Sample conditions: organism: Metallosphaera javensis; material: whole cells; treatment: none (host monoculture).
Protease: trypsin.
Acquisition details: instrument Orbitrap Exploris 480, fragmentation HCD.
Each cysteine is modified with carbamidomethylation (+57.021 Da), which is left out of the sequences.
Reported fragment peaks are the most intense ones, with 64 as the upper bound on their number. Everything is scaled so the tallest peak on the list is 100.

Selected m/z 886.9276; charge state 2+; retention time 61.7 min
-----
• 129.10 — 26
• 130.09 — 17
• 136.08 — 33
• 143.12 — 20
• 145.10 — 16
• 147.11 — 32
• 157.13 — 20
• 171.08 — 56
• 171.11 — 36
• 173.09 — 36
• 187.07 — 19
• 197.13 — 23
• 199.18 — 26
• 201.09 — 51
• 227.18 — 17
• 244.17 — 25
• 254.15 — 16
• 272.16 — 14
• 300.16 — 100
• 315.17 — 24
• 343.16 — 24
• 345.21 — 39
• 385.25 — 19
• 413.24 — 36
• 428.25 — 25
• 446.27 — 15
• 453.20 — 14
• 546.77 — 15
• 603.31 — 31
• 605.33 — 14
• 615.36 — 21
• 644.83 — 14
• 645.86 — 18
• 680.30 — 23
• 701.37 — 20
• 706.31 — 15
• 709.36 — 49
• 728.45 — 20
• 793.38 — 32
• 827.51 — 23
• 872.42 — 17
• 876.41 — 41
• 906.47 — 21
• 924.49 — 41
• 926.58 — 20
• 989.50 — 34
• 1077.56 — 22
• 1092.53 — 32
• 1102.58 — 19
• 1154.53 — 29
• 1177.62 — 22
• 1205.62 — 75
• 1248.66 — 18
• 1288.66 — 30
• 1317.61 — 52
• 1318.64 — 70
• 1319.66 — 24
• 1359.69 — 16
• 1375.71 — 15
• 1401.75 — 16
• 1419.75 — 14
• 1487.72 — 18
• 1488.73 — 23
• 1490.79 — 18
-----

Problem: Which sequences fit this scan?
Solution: DGLGLYDDYRPVFDK
Match confidence: very high
Could also be: none

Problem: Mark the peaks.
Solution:
- 129.10: y1-H2O+
- 130.09: y1-NH3+
- 136.08: immonium Y
- 147.11: y1+
- 315.17: a4+
- 343.16: b4+
- 605.33: y5+
- 906.47: y7-H2O+
- 924.49: y7+
- 1154.53: y9+
- 1317.61: y10+
- 1487.72: y12+
- 1488.73: y12+ isotope

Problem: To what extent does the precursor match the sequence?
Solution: From the calculated m/z, 886.9281, an error of -0.6 ppm follows.

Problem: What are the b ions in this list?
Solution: b4.

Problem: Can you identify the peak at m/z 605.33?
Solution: Ion: y5+. m/z: 605.33. Corresponds to the last 5 residues (PVFDK), charge 1+.

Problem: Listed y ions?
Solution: y1, y5, y7, y9, y10 and y12.